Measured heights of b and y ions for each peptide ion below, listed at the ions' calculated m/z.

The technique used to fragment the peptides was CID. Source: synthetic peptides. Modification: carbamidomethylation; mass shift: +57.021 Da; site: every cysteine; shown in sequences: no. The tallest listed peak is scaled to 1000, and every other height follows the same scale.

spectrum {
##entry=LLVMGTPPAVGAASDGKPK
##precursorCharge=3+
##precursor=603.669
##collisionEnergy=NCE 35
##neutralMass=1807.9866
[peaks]
215.145	3 y4++
227.175	132 b2
244.166	9 y2
316.174	3 y6++
326.244	111 b3
372.261	6 y3
387.211	4 y8++
429.282	37 y4
457.284	69 b4
465.256	3 y10++
514.306	29 b5
544.309	10 y5
597.828	50 y13++
615.353	15 b6
631.341	8 y6
648.351	110 y14++
676.862	674 y15++
702.378	12 y7
712.406	10 b7
742.382	658 y16++
773.415	9 y8
783.421	222 b17++
791.917	1000 y17++
830.437	10 y9
831.948	20 b18++
848.459	31 y18++
880.496	4 b9
929.505	3 y10
979.565	4 b10
1000.542	2 y11
1036.586	1 b11
1107.623	1 b12
1178.660	1 b13
1194.648	2 y13
1295.695	1 y14
}

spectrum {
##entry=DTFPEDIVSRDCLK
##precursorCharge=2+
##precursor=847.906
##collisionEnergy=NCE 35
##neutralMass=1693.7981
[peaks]
260.197	4 y2
364.150	15 b3
420.228	102 y3
439.232	14 y7++
461.203	22 b4
495.774	15 y8++
535.254	59 y4
553.287	58 y9++
590.246	28 b5
638.296	11 b11++
666.335	937 y11++
691.356	54 y5
705.273	43 b6
718.312	57 b12++
739.869	151 y12++
778.388	130 y6
790.393	1000 y13++
818.357	36 b7
877.456	112 y7
917.425	25 b8
990.540	176 y8
1004.457	13 b9
1105.567	86 y9
1160.558	35 b10
1234.610	31 y10
1275.585	144 b11
1331.662	137 y11
1435.616	48 b12
1478.731	2 y12
1548.700	101 b13
}

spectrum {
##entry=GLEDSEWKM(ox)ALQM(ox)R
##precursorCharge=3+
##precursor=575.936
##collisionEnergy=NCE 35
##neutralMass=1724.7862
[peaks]
171.113	31 b2
175.119	5 y1
282.152	11 y4++
300.155	18 b3
317.671	7 y5++
322.154	21 y2
391.188	25 y6++
415.182	16 b4
450.213	201 y3
455.236	54 y7++
502.214	16 b5
546.737	69 b9++
548.276	72 y8++
563.297	93 y4
582.255	21 b10++
612.797	59 y9++
631.257	24 b6
634.334	55 y5
638.798	133 b11++
656.313	86 y10++
702.827	26 b12++
713.826	313 y11++
776.345	18 b13++
778.348	1000 y12++
781.370	33 y6
817.336	25 b7
909.464	1 y7
945.431	17 b8
1092.467	3 b9
1163.504	10 b10
1276.588	4 b11
}

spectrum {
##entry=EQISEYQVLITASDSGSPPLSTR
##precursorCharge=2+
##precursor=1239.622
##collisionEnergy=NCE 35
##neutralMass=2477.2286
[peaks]
363.199	29 y3
458.225	30 b4
476.283	14 y4
552.270	7 y11++
573.336	34 y5
587.267	9 b5
670.388	784 y6
750.330	38 b6
751.396	8 y15++
757.420	90 y7
800.931	12 y16++
814.442	143 y8
864.960	23 y17++
878.389	48 b7
901.474	199 y9
946.492	71 y18++
977.457	105 b8
1011.013	22 y19++
1016.501	176 y10
1054.529	21 y20++
1090.542	274 b9
1103.533	478 y11
1111.071	29 y21++
1174.570	394 y12
1203.626	406 b10
1275.618	1000 y13
1304.673	122 b11
1375.710	68 b12
1388.702	366 y14
1462.742	59 b13
1501.786	444 y15
1577.769	50 b14
1600.854	104 y16
1664.801	62 b15
1721.823	24 b16
1728.913	65 y17
1808.855	342 b17
1891.976	84 y18
1905.908	7 b18
}

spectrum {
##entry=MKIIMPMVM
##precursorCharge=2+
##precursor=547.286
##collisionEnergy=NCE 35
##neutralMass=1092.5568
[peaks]
243.659	1 b4++
249.127	75 y2
260.143	41 b2
357.706	1 b6++
373.227	43 b3
380.167	10 y3
423.226	13 b7++
472.760	437 b8++
477.220	1000 y4
481.765	4 y8++
486.311	546 b4
608.260	538 y5
617.351	962 b5
714.404	13 b6
721.345	25 y6
834.429	80 y7
845.445	145 b7
944.513	376 b8
962.524	11 y8
}

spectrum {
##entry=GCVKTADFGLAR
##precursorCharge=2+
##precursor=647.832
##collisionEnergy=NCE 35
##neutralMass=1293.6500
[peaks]
218.059	102 b2
246.156	26 y2
309.157	4 b6++
317.128	126 b3
359.240	16 y3
375.201	13 y7++
416.262	95 y4
440.205	10 b8++
445.223	57 b4
489.772	305 y9++
525.258	24 b10++
539.306	221 y10++
546.270	167 b5
560.776	15 b11++
563.330	1000 y5
617.308	117 b6
619.322	134 y11++
678.357	125 y6
732.334	555 b7
749.394	379 y7
850.442	921 y8
879.403	25 b8
936.424	20 b9
978.537	293 y9
1049.508	25 b10
1077.605	85 y10
1120.546	40 b11
}

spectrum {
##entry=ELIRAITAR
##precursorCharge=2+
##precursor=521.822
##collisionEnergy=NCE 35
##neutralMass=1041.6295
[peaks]
175.119	334 y1
243.134	93 b2
246.156	56 y2
292.182	1 b5++
344.217	60 y6++
347.204	259 y3
356.218	14 b3
399.248	19 b7++
400.759	101 y7++
457.301	1000 y8++
460.288	232 y4
531.325	476 y5
583.356	36 b5
687.426	13 y6
696.440	146 b6
797.488	126 b7
800.510	5 y7
868.525	410 b8
913.594	2 y8
}

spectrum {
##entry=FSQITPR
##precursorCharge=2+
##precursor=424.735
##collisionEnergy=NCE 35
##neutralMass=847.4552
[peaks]
175.119	26 y1
235.108	272 b2
272.172	399 y2
307.685	545 y5++
351.201	96 y6++
363.166	262 b3
373.219	849 y3
476.250	310 b4
486.303	1000 y4
577.298	103 b5
614.362	799 y5
674.351	7 b6
701.394	189 y6
}

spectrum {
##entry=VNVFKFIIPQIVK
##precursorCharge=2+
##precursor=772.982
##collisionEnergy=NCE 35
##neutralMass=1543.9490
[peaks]
246.181	52 y2
313.187	221 b3
349.234	8 y6++
359.265	47 y3
460.255	203 b4
481.297	14 b8++
487.324	40 y4
543.358	140 y9++
584.377	1000 y5
588.350	95 b5
616.892	89 y10++
650.395	197 b11++
666.426	29 y11++
697.461	367 y6
723.448	55 y12++
735.419	290 b6
810.545	345 y7
848.503	223 b7
957.613	797 y8
961.587	361 b8
1058.640	49 b9
1085.708	167 y9
1186.698	42 b10
1232.776	53 y10
1299.782	20 b11
1331.845	15 y11
1398.851	7 b12
1445.888	13 y12
}

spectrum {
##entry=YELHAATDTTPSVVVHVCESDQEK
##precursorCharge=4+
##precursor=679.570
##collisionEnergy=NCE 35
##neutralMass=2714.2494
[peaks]
272.132	6 b4++
276.155	7 y2
293.113	18 b2
303.640	2 y5++
343.169	3 b6++
393.693	7 b7++
404.214	7 y3
406.197	7 b3
443.875	2 y11+++
448.177	4 y7++
451.206	28 b8++
497.711	6 y8++
501.730	52 b9++
519.241	4 y4
543.256	1000 b4
552.254	297 b10++
566.240	29 y9++
600.780	21 b11++
605.625	8 y16+++
606.273	28 y5
614.293	13 b5
615.775	57 y10++
644.296	83 b12++
685.330	27 b6
693.830	8 b13++
701.328	5 y19+++
704.002	3 b19+++
735.316	4 y6
770.694	5 y21+++
786.378	35 b7
792.899	5 b15++
808.388	268 y22+++
814.041	3 b22+++
851.403	9 y23+++
857.055	5 b23+++
861.428	5 b16++
895.346	10 y7
901.405	42 b8
910.963	5 b17++
994.415	5 y8
1002.453	49 b9
1015.970	5 y18++
1051.489	2 y19++
1055.499	1 b19++
1087.008	72 y20++
1099.015	1 b20++
1103.500	192 b10
1131.474	4 y9
1155.537	1 y21++
1156.529	1 b21++
1200.553	1 b11
1212.079	1 y22++
1220.558	1 b22++
1230.542	1 y10
1329.610	1 y11
}

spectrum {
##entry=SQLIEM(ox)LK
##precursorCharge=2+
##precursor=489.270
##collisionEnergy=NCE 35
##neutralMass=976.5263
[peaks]
147.113	9 y1
216.098	468 b2
260.197	15 y2
325.183	1 y5++
329.182	279 b3
381.725	15 y6++
407.232	46 y3
442.266	126 b4
445.754	18 y7++
536.275	306 y4
571.309	20 b5
649.359	496 y5
718.344	17 b6
762.443	1000 y6
831.428	42 b7
890.502	1 y7
}

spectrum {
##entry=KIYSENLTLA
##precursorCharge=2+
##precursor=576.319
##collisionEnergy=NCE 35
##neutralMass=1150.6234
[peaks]
203.139	196 y2
242.186	51 b2
304.187	86 y3
311.166	7 b5++
368.187	1 b6++
405.250	118 b3
417.271	41 y4
475.253	193 b8++
492.282	34 b4
531.795	1000 b9++
621.324	112 b5
660.356	25 y6
735.367	56 b6
747.388	78 y7
848.451	271 b7
910.452	46 y8
949.499	723 b8
1062.583	31 b9
}